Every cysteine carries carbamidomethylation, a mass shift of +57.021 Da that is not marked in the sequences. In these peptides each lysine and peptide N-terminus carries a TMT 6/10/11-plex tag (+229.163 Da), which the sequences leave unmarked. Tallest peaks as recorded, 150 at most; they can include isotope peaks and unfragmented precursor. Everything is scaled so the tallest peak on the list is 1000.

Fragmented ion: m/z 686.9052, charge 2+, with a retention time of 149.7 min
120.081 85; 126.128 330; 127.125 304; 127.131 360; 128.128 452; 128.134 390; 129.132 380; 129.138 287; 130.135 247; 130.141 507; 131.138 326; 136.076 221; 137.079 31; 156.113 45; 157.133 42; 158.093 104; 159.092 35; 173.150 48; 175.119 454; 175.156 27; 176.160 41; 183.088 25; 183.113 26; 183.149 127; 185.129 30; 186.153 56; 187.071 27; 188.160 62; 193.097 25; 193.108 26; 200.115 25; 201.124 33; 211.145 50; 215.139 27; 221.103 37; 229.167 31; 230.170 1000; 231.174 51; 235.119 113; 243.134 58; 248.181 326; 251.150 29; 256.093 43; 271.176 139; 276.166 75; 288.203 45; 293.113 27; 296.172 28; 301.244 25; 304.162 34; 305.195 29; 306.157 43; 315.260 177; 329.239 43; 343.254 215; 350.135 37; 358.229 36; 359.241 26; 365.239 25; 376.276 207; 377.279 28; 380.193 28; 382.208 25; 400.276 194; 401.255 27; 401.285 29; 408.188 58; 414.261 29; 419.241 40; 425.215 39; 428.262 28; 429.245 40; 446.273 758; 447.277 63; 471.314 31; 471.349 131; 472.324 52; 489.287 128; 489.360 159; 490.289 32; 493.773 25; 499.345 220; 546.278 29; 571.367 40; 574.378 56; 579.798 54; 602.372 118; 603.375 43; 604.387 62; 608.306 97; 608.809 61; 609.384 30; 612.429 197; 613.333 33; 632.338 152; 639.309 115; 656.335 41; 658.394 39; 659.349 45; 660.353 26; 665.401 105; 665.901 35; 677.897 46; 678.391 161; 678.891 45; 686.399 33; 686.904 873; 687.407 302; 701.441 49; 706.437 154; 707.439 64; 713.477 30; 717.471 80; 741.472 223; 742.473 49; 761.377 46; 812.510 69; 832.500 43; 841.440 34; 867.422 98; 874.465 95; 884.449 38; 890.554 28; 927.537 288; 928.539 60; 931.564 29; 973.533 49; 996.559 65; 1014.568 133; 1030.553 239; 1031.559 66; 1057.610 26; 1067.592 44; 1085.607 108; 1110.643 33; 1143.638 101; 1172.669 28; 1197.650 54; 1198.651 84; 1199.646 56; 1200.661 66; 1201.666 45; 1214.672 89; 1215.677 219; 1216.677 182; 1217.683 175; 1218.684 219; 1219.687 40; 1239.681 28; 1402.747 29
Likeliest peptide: LGVLEADSAIR - 0.99
Elemental formula: C57[13C]4H106N15[15N]O19
Calculated mass: 1371.7925 Da
Share of listed intensity explained: 64%
Backbone bonds with an ion: 10 of 10
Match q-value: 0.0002
Measured neutral mass: 1371.796 Da
Peak annotations: tag reporter 126.128, tag reporter 127.125, tag reporter 127.131, tag reporter 128.128, tag reporter 128.134, tag reporter 129.132, tag reporter 129.138, tag reporter 130.135, tag reporter 130.141, tag reporter 131.138, internal AI-CO 157.133, y1-NH3 158.093, y1 175.119, internal AI 185.129, internal AD 187.071, internal LE-CO 215.139, whole tag 230.170, whole tag 13C 231.174, internal LE 243.134, y2-NH3 271.176, y2 288.203, a1 315.260, b1 343.254, y3 359.241, b2 400.276, y4-H2O 428.262, y4-NH3 429.245, y4 446.273, y4 13C 447.277, a3 471.349, b3 499.345, b4 612.429, y6 632.338, precursor-H2O 2+ 677.897, precursor-NH3 2+ 678.391, precursor-NH3 2+ 13C 678.891, precursor 2+ 686.904, precursor 2+ 13C 687.407, a5 713.477, b5 741.472, b5 13C 742.473, y7 761.377, b6 812.510, y8 874.465, b7 927.537, b7 13C 928.539, y9 973.533, b8-H2O 996.559, b8 1014.568, y10 1030.553, y10 13C 1031.559, a9 1057.610, b9-H2O 1067.592, b9 1085.607

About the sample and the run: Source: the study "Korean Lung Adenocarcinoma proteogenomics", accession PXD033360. Taxon: Homo sapiens. The sample: material: lung tissue; clinical group: never-smoker lung adenocarcinoma without EGFR or ALK alteration; extract: tryptic peptides, high-pH reversed-phase fraction, global proteome; fraction: 21. The protease here was trypsin. Measured on Q Exactive (HCD).